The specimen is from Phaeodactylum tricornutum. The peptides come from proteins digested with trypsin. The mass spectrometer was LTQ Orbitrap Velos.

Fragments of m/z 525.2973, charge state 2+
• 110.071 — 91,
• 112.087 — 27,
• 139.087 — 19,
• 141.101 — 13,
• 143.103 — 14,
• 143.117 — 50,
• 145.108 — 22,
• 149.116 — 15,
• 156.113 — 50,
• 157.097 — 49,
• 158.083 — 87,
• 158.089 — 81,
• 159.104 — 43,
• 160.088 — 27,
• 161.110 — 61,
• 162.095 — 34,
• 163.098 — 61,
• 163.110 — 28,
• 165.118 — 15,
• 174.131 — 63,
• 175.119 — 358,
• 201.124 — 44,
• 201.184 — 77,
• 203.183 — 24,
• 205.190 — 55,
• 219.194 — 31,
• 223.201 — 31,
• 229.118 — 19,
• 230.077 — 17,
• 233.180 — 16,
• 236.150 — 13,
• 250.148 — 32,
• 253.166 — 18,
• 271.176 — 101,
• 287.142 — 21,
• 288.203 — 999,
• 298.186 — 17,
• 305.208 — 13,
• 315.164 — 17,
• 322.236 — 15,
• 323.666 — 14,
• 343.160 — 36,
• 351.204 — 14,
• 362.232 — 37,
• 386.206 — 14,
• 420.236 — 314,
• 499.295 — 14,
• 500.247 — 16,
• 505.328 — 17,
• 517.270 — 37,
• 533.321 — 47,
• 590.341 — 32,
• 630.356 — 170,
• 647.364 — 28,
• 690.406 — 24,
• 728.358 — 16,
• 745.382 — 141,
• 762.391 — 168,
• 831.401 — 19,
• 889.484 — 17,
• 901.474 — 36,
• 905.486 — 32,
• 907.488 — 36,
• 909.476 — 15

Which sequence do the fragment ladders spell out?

The 2+ precursor at m/z 525.2973 corresponds to a neutral mass of 1048.580 Da.

From a start of water plus a proton (19.018), the y ions read from the C-terminal end:
y1 175.119: +156.101 = R
y2 288.203: +113.084 = L/I
y 517.270: +229.067 = maybe D + N; order not shown
y 630.356: +113.086 = L/I
Subtracting the last y ion from MH+: 419.23 = D with the terminal +304.21

b series (read from the N-terminus; start 1.007, a proton):
b1 420.236: +419.229 = D with the terminal +304.21
b2 533.321: +113.085 = L/I
b3 590.341: +57.020 = G
b4 647.364: +57.023 = G
b5 762.391: +115.027 = D
Difference between MH+ less water and the last b ion: 269.19 = maybe L/I + R; order not shown

Match = [iTRAQ8plex]-DLGGDIR, mass (calc.) = 1048.582 Da. The masses do not tell L from I, so that choice is not read from the ladders.

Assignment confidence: 0.98
Assigned peaks:
288.203 y2
175.119 y1
420.236 b1
630.356 y6
762.391 b5
271.176 y2-NH3
533.321 b2
201.124 DI-CO internal
517.270 y5
343.160 LGGD internal
590.341 b3
647.364 b4
112.087 imm. R-NH3
229.118 DI internal
230.077 GGD internal
505.328 a2
500.247 y5-NH3
386.206 y3-NH3